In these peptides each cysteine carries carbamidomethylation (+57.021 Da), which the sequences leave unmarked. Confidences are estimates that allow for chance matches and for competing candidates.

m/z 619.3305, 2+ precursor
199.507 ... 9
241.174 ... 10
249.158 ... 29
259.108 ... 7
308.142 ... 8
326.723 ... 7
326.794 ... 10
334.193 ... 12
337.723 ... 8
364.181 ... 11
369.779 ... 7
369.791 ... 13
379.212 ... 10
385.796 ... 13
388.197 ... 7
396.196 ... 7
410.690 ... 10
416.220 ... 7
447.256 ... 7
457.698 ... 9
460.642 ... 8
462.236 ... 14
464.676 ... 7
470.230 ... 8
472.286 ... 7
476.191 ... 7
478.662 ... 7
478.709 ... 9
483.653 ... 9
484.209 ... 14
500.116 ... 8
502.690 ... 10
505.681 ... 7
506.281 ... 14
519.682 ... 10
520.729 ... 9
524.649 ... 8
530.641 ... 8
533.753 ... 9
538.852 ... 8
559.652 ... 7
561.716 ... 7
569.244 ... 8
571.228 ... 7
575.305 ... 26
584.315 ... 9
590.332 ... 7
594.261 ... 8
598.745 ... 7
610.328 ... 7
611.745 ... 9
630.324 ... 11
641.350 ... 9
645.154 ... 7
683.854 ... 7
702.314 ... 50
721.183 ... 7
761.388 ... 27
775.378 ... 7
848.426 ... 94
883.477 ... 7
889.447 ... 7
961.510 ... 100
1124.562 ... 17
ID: LYLSWLEWK
Est. probability: 99%
PTMs: none; Precursor mass error: -6.3 ppm; Cleavages seen: 5 of 8; Precursor neutral mass: 1236.646 Da; Stretches of unproven order: W5-L6, E7-K9
Fragment assignments: a2 at 249.158 | y3 at 462.236 | prec-H2O^2 at 610.328 | y5 at 761.388 | y6 at 848.426 | y7 at 961.510 | y8 at 1124.562

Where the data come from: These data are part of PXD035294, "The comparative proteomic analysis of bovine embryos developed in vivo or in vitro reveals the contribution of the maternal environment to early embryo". The origin of the sample is Bos taurus. Digestion enzyme: trypsin. Data were collected on timsTOF.